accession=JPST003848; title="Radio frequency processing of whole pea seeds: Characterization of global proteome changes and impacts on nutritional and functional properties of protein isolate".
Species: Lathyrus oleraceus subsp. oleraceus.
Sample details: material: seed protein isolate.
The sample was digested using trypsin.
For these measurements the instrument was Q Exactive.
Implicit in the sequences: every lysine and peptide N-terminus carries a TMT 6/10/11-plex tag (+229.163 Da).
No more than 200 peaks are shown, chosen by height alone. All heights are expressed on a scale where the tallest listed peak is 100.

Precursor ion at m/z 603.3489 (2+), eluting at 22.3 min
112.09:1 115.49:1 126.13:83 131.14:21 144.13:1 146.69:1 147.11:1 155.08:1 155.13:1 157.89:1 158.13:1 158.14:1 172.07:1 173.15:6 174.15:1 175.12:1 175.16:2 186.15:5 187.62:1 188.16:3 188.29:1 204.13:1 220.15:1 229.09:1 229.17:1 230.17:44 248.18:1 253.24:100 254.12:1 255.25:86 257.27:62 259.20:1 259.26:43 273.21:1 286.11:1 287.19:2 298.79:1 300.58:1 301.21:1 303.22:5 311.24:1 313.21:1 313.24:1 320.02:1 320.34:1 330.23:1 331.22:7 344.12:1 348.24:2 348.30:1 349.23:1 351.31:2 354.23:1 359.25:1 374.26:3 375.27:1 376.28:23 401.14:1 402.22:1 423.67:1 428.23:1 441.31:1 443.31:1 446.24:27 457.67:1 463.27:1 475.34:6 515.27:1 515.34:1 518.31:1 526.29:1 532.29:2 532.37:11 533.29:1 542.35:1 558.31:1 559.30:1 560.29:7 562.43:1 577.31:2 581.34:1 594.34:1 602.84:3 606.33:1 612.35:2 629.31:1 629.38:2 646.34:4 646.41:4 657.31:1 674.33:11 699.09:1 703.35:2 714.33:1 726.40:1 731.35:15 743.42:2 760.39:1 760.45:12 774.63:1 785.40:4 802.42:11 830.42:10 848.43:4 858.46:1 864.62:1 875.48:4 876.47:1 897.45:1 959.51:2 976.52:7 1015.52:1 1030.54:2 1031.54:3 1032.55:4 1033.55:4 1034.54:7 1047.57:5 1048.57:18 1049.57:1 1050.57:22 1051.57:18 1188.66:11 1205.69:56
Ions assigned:
  126.13 tag reporter
  1205.69 precursor
  230.17 intact tag
  446.24 b2
  376.28 y1
  131.14 tag reporter
  731.35 b5
  760.45 y5
  532.37 y3
  674.33 b4
  802.42 a6
  830.42 b6
  331.22 b1
  560.29 b3
  475.34 y2
  303.22 a1
  875.48 y6
  646.41 y4
  646.34 a4
  743.42 y5-NH3
  703.35 a5
  629.38 y4-NH3
  532.29 a3
  428.23 b2-H2O
  858.46 y6-NH3
  401.14 internal DNNG
  286.11 internal NNG
  714.33 b5-NH3
  359.25 y1-NH3
  594.34 precursor-H2O++
  344.12 internal DNN
  533.29 a3 M+1
Peptide: TDNNGVK, 99%
Modified residues: only the fixed ones | Monoisotopic mass: 1204.6817 Da | Precursor error: +1.2 ppm | Share of listed intensity explained: 44% | Cleavages seen: 6 of 6 | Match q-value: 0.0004 | Precursor neutral mass: 1204.683 Da | Stretches of unproven order: none